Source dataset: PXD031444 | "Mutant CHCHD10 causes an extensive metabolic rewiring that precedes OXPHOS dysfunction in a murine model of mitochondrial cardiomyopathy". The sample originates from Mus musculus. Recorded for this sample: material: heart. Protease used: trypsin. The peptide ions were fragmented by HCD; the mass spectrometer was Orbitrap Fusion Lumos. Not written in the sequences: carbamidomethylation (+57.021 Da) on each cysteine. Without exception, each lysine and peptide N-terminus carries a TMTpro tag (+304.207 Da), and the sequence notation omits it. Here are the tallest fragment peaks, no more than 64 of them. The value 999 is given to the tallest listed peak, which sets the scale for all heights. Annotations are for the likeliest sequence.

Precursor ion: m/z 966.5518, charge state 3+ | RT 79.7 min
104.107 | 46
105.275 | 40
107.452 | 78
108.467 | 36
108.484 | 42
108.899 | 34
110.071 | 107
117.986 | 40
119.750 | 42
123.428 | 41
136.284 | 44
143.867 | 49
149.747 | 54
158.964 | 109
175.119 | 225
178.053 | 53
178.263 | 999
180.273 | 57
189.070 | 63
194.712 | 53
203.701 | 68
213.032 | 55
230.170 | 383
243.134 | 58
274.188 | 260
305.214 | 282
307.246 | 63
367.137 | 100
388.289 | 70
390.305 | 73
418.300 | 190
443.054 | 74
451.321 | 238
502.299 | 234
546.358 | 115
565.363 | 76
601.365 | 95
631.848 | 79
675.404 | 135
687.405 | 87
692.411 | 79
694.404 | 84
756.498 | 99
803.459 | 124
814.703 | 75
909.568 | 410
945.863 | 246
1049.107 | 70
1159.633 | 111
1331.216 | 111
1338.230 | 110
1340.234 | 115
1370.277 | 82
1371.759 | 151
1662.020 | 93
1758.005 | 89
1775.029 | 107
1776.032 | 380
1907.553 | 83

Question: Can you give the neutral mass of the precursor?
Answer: By the relation M = (m/z − 1.00728) × 3, M is 2896.634 Da.

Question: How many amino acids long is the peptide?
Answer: 16 residues long.

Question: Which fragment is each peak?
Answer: 305.214 is tag ion | 451.321 is y1 | 418.300 is b1 | 675.404 is b3 | 803.459 is b4 | 546.358 is b2 | 1159.633 is b7 | 694.404 is y3 | 565.363 is y2 | 390.305 is a1

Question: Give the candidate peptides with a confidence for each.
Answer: {"LQEQLQDLEELQKENK": "99%"}